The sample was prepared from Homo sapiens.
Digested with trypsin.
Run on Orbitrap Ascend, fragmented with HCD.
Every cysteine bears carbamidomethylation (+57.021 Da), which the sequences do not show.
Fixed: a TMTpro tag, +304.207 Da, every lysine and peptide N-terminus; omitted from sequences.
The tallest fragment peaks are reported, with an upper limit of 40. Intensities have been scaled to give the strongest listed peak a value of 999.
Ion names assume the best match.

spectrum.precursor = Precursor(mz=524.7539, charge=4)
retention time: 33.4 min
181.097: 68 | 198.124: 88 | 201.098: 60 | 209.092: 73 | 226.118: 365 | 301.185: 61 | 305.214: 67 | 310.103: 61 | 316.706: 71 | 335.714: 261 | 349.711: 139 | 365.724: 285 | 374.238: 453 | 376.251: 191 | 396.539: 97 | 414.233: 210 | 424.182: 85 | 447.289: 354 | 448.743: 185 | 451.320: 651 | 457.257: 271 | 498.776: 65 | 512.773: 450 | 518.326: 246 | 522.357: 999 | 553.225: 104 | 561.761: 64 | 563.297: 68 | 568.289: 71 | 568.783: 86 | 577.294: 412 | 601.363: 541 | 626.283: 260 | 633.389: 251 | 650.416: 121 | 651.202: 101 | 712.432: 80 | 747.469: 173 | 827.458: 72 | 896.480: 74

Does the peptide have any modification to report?
Yes, phosphorylation on T4 and phosphorylation on S7.

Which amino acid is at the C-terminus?
K, that is, lysine.

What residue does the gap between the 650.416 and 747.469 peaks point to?
It works out to 97.053, which fits proline (P) (residue mass 97.053).

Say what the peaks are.
* 451.320 = y_1 +K
* 522.357 = y_2 +A
* 650.416 = y_3 +Q
* 747.469 = y_4 +P
* 374.238 = y_4^2
* 376.251 = b_1 +A
* 447.289 = b_2 +A
* 518.326 = b_3 +A
* 633.389 = y_3-NH3
* 365.724 = y_4-NH3^2
* 601.363 = b_4-H3PO4
* 827.458 = b_6-H3PO4
* 198.124 = internal-PQ-CO
* 226.118 = internal-PQ
* 651.202 = internal-PES(+79.97)QE
* 305.214 = whole tag

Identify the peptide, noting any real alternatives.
{"AAAT(+79.97)PES(+79.97)QEPQAK": "confident"}